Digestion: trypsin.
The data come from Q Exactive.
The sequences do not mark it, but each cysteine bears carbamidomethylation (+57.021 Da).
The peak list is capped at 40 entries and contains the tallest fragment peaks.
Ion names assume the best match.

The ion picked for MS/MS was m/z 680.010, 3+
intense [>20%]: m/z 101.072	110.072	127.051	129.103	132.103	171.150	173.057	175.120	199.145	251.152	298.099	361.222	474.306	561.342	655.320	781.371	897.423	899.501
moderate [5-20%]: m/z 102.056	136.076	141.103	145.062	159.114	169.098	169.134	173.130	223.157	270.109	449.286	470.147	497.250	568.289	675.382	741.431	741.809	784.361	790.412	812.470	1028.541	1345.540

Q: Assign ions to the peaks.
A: y1 at 132.103, y7 at 741.431, y8 at 812.470, y9 at 899.501, y10 at 1028.541, b2 at 199.145, b4 at 449.286, b7 at 781.371, b17^2 at 897.423, a2 at 171.150, internal-GPD at 270.109, internal-HCGD at 470.147, imm Q at 101.072, imm E at 102.056, imm H at 110.072

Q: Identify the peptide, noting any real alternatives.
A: VVLHCGDTQESAARGPDIL
ID confidence: 99%

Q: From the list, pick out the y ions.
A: y1, y7, y8, y9 and y10.

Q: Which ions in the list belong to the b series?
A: b2, b4, b7 and b17.

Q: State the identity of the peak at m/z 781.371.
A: m/z 781.371 is identified as b7, representing the first 7 residues (VVLHCGD), charge 1+.

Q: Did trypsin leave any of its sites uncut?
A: Yes, 1: after R14.